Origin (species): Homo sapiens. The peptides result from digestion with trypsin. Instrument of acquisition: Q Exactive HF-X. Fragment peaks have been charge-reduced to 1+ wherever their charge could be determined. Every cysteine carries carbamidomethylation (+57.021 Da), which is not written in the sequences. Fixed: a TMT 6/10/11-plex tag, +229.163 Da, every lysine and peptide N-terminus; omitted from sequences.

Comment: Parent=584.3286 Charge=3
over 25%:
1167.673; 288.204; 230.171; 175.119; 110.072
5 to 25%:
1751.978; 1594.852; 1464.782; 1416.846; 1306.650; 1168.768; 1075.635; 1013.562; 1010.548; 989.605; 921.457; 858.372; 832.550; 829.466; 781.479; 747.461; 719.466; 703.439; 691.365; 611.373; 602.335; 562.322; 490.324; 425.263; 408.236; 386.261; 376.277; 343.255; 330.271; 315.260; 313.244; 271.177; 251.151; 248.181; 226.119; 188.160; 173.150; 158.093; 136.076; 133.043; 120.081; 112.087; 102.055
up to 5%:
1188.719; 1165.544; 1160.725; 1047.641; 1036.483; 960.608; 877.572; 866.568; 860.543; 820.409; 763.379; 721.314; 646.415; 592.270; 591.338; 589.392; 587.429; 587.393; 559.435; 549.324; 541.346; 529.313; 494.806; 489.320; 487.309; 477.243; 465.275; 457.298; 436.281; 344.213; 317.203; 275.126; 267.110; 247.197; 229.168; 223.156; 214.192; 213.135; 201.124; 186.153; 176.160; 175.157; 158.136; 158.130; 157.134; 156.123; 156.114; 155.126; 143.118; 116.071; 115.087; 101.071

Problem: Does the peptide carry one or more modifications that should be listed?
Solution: No, there is none to report.

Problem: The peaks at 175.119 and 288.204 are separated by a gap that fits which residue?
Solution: The spacing of 113.085 matches leucine or isoleucine (L/I), whose residue mass is 113.084.

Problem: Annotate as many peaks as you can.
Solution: 230.171: cleaved tag, 288.204: y2+, 175.119: y1+, 1075.635: b5+, 158.093: y1-NH3+, 832.550: a3+, 271.177: y2-NH3+, 747.461: b2+, 112.087: imm(R-NH3), 133.043: imm(C(cam)), 719.466: a2+, 1160.725: a6+, 1188.719: b6+, 494.806: b4++, 1047.641: a5+, 860.543: b3+, 587.429: b1+, 559.435: a1+, 529.313: b5-H2O++, 763.379: y6+, 101.071: imm(Q)

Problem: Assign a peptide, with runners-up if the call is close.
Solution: KCLQSLCDLR
How sure: 99%

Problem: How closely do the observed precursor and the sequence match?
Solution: The m/z should be 584.3285 in theory, so the error is +0.2 ppm.

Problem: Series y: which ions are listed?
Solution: y1, y2 and y6.